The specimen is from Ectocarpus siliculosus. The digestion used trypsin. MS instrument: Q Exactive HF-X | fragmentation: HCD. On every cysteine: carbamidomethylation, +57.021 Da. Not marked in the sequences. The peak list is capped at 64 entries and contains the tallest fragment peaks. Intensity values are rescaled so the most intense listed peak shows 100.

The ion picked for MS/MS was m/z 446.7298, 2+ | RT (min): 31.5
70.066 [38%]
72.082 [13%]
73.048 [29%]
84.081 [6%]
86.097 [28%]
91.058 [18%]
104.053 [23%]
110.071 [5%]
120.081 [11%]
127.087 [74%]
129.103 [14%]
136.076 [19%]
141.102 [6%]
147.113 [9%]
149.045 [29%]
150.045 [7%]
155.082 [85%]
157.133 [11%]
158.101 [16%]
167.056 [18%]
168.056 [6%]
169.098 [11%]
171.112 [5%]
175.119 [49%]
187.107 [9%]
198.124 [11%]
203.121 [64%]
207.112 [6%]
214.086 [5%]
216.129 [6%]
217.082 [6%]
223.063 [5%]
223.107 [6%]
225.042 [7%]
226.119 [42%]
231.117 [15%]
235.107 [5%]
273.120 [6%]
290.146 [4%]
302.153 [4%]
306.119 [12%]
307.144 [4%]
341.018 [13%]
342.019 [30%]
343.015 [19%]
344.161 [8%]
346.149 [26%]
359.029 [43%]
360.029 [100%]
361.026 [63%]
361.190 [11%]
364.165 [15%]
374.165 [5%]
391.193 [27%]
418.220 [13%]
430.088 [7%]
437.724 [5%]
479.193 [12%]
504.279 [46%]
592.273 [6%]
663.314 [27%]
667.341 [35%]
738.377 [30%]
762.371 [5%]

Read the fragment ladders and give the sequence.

A precursor at m/z 446.7298 with charge 2+ means a neutral mass of 891.445 Da.

y series, C-terminal residue first, counted from water plus a proton (19.018):
y1 175.119: +156.101 = R
y2 290.146: +115.027 = D
y3 391.193: +101.047 = T
y4 504.279: +113.086 = L/I
y5 667.341: +163.062 = Y
y6 738.377: +71.036 = A
MH+ exceeds the last y ion by 154.08, corresponding to a mass that would fit G + P

b series read N-terminus first; origin at a proton (1.007):
b2 155.082: +154.075 = a mass that would fit G + P
b3 226.119: +71.037 = A

Result: [gap 154.075]AYLTDR, incomplete where a mass is shown. Read L as L or I.

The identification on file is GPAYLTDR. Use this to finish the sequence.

154.075: GP, 154.074 by calculation
The whole peptide comes to 891.445 Da, against 891.445 measured.

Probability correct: 0.99
Ions assigned: 175.12 is y1 +R; 290.15 is y2 +D; 391.19 is y3 +T; 504.28 is y4 +L; 667.34 is y5 +Y; 738.38 is y6 +A; 418.22 is y7^2 +P; 155.08 is b2 +GP; 226.12 is b3 +A; 273.12 is y2-17; 374.17 is y3-17; 127.09 is a2; 198.12 is a3; 437.72 is parent-18^2; 141.10 is internal PA-28; 169.10 is internal PA; 207.11 is internal AY-28; 217.08 is internal TD; 235.11 is internal AY; 70.07 is Imm-P; 86.10 is Imm-L/I; 136.08 is Imm-Y
Likely co-fragmented peptide: MVAIDGCK (2+), giving 147.11 is y1; 231.12 is b2; 302.15 is b3; 307.14 is y2; 364.17 is y3; 479.19 is y4; 592.27 is y5; 663.31 is y6